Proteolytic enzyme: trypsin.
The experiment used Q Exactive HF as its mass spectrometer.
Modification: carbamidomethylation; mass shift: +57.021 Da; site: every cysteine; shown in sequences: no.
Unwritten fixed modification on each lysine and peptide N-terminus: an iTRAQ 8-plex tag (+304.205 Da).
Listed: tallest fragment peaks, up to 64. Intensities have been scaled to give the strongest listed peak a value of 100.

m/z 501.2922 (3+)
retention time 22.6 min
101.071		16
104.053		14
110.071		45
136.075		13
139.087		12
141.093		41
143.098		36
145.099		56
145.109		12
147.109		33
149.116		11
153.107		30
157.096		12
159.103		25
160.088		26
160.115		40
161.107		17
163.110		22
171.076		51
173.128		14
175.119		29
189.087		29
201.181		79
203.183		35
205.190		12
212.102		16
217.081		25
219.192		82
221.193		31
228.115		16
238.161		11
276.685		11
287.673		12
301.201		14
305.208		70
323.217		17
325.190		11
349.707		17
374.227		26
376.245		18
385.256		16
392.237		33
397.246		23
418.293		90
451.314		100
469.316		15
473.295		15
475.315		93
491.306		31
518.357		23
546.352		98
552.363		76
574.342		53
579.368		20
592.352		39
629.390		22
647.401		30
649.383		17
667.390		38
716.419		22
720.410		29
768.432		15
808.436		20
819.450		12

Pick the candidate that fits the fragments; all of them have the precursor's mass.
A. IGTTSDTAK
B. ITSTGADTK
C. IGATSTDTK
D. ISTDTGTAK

C, namely IGATSTDTK. Count of matched b and y ions: 3 for A, 5 for B, 9 for C and 2 for D.

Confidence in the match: 0.99
Ion assignments: 451.314 -> y1, 546.352 -> b3, 475.315 -> b2, 418.293 -> b1, 552.363 -> y2, 667.390 -> y3, 647.401 -> b4, 518.357 -> a3, 629.390 -> b4-H2O, 716.419 -> b5-H2O, 649.383 -> y3-H2O, 768.432 -> y4, 325.190 -> y3-H2O²⁺, 276.685 -> y2²⁺